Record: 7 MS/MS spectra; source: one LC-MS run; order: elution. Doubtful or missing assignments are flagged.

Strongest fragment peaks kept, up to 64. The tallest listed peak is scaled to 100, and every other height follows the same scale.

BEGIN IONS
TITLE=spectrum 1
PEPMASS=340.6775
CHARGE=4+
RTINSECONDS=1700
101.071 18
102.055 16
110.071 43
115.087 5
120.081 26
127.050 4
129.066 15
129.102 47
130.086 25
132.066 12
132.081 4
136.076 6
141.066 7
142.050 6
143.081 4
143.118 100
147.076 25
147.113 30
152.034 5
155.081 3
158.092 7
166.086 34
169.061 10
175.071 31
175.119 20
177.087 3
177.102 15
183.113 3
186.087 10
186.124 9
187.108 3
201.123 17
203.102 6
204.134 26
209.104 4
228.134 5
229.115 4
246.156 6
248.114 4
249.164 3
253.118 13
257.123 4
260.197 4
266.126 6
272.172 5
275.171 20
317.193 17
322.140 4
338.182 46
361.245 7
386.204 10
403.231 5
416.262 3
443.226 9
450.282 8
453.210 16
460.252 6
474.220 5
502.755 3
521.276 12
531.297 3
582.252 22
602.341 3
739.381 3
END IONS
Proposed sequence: [Carbamidomethyl]-LGQGAHHAAGQAGK
ID confidence: 0.75
Peak labels: 101.07 imm. Q; 110.07 imm. H; 129.10 y1-H2O; 130.09 y1-NH3; 143.12 a1; 147.11 y1; 186.12 y2-H2O; 187.11 y2-NH3; 204.13 y2; 228.13 b2; 257.12 QGA internal; 266.13 GAH internal; 275.17 y3; 338.18 b3-H2O; 386.20 y4-NH3; 403.23 y4; 443.23 y5-NH3; 460.25 y5; 502.76 y11++; 739.38 y8

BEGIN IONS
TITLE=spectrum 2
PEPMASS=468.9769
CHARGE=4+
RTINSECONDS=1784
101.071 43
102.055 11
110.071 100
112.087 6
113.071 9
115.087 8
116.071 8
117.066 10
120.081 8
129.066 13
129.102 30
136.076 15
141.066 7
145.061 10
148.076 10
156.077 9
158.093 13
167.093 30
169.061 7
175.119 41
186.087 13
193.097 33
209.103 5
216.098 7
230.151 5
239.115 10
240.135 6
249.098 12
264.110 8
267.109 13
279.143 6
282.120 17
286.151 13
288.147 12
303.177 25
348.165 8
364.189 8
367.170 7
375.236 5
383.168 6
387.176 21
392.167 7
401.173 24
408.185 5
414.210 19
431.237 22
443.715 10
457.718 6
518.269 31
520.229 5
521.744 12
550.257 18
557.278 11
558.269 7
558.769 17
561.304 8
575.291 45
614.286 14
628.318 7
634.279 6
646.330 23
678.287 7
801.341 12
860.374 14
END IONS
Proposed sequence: GSHTHSGHIQGQAGSQQR
ID confidence: 0.99
Peak labels: 101.07 imm. Q; 110.07 imm. H; 112.09 imm. R-NH3; 117.07 a2; 129.07 AG internal; 145.06 b2; 158.09 y1-NH3; 175.12 y1; 186.09 QG internal; 216.10 SQ internal; 239.12 HT internal; 264.11 b3-H2O; 279.14 y5-H2O++; 282.12 b3; 286.15 y2-NH3; 288.15 y5++; 303.18 y2; 348.17 b10+++; 367.17 b11+++; 383.17 b4; 392.17 b8-H2O++; 401.17 b8++; 414.21 y3-NH3; 431.24 y3; 457.72 b9++; 518.27 y4; 520.23 b5; 521.74 b10++; 550.26 b11++; 557.28 y5-H2O; 558.27 y5-NH3; 575.29 y5; 614.29 b12++; 628.32 y6-H2O; 646.33 y6; 801.34 b8

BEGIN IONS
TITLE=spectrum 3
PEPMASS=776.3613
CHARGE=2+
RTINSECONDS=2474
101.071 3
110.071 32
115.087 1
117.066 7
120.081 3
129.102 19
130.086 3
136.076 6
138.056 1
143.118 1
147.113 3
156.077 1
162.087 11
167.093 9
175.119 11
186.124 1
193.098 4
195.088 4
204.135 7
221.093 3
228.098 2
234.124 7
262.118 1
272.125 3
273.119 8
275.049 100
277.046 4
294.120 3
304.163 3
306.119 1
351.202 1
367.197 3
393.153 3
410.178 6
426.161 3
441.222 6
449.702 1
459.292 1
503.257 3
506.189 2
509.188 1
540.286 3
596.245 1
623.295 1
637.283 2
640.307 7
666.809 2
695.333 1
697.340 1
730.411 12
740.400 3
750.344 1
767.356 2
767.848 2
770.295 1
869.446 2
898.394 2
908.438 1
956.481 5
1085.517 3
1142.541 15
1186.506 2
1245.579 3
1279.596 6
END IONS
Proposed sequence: [Carbamidomethyl]-SQHGESESIVHER
ID confidence: 0.65
Peak labels: 101.07 imm. Q; 110.07 imm. H; 117.07 a1; 175.12 y1; 273.12 b2; 304.16 y2; 393.15 b3-NH3; 410.18 b3; 441.22 y3; 540.29 y4; 596.25 b5; 640.31 y11++; 695.33 y12-H2O++; 740.40 y6; 767.36 prec-H2O++; 767.85 prec-NH3++; 869.45 y7; 956.48 y8; 1085.52 y9; 1142.54 y10; 1279.60 y11

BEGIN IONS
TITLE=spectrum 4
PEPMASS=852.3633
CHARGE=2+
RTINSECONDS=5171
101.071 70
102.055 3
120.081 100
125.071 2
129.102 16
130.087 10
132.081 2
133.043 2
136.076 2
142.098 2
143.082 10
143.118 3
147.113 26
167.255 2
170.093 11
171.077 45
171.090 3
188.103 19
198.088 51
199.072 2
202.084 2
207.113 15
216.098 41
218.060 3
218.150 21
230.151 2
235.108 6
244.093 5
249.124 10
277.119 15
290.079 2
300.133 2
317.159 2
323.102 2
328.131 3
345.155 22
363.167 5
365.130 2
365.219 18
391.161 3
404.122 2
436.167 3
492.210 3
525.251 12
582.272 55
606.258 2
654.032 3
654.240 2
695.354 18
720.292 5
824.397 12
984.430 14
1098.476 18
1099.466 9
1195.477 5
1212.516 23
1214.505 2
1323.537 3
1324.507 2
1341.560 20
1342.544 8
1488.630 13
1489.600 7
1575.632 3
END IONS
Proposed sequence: [Carbamidomethyl]-ASFENNC[Carbamidomethyl]EIGC[Carbamidomethyl]FAK
ID confidence: 0.70
Peak labels: 101.07 a1; 102.06 imm. E; 120.08 imm. F; 129.10 y1-H2O; 130.09 y1-NH3; 133.04 imm. C(cam); 147.11 y1; 188.10 a2; 198.09 b2-H2O; 207.11 SF-CO internal; 216.10 b2; 218.06 GC[Carbamidomethyl] internal; 218.15 y2; 235.11 SF internal; 244.09 EN internal; 249.12 FE-CO internal; 277.12 FE internal; 290.08 C[Carbamidomethyl]E internal; 345.16 b3-H2O; 363.17 b3; 365.13 GC[Carbamidomethyl]F internal; 365.22 y3; 391.16 FEN internal; 404.12 NC[Carbamidomethyl]E internal; 436.17 GC[Carbamidomethyl]FA internal; 492.21 b4; 525.25 y4; 582.27 y5; 606.26 b5; 695.35 y6; 720.29 b6; 824.40 y7; 984.43 y8; 1098.48 y9; 1212.52 y10; 1323.54 y11-H2O; 1341.56 y11; 1488.63 y12

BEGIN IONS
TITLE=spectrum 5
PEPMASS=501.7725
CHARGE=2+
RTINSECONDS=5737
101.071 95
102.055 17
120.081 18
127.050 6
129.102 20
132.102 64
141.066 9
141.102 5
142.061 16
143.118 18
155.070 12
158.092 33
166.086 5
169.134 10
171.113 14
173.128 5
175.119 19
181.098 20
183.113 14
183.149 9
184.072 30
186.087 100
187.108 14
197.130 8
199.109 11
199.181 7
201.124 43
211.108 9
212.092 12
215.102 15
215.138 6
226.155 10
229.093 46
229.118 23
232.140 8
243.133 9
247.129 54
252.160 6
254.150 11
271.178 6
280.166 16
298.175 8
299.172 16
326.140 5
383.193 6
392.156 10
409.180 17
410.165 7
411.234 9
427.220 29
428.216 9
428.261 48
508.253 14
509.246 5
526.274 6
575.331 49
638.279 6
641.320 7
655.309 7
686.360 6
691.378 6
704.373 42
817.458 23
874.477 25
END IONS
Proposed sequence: [Carbamidomethyl]-QIEKNWK
ID confidence: 0.60
Peak labels: 101.07 imm. Q; 102.06 imm. E; 129.10 y1-H2O; 158.09 a1; 186.09 b1; 271.18 a2; 299.17 b2; 428.22 b3; 575.33 y4; 686.36 y5-H2O; 704.37 y5; 817.46 y6

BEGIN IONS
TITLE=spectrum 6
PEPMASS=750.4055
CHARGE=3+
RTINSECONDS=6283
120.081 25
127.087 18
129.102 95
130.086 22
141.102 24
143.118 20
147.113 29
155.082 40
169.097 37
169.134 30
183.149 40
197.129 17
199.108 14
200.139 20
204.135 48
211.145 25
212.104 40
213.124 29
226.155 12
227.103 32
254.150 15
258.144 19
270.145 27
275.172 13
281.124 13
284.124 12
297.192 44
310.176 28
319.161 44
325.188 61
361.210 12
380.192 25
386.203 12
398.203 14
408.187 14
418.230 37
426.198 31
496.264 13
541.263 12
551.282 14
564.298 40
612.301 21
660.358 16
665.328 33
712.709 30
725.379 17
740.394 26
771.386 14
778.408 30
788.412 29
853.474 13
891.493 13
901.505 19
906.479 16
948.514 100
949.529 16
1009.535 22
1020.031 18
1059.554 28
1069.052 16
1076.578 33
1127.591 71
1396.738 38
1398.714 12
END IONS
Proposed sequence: IPGGLSEAKPATPEIQEIVD[Carbamidomethyl]K
ID confidence: 0.75
Peak labels: 129.10 y1-H2O; 130.09 y1-NH3; 147.11 y1; 183.15 a2; 211.15 b2; 212.10 PGG internal; 258.14 GLS internal; 270.15 PAT internal; 297.19 a4; 319.16 y2; 325.19 b4; 386.20 y6-NH3++; 418.23 y3; 541.26 PGGLSE internal; 564.30 y9++; 660.36 y5; 712.71 y20+++; 725.38 b8; 771.39 y6-NH3; 788.41 y6; 853.47 b9; 901.51 y7; 906.48 y16++; 1020.03 y19++; 1059.55 y20-H2O++; 1127.59 y9; 1396.74 y12

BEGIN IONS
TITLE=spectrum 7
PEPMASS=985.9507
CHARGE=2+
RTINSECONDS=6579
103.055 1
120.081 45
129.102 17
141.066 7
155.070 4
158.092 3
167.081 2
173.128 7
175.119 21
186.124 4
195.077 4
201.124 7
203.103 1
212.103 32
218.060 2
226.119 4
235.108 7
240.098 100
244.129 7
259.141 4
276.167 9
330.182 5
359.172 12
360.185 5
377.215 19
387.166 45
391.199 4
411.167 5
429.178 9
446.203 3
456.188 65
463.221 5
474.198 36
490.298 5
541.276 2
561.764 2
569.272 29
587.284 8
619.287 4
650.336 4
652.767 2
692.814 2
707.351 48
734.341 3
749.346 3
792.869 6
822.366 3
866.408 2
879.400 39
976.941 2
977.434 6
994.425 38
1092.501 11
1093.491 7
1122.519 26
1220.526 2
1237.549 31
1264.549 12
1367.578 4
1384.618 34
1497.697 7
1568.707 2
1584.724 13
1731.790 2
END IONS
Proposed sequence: no confident match

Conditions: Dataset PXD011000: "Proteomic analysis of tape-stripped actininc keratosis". Sample source (organism): Homo sapiens. The study evaluates tape stripping of the stratum corneum as a non-invasive way to profile the skin proteome in actinic keratosis. Tape strips from lesional and normal skin of five patients were analysed by label-free LC-MS/MS, each in two technical replicate injections. Sample details: material: skin stratum corneum (tape strip); clinical group: normal skin. Enzyme used for proteolysis: trypsin. The mass spectrometer used was Q Exactive, with HCD as the fragmentation method.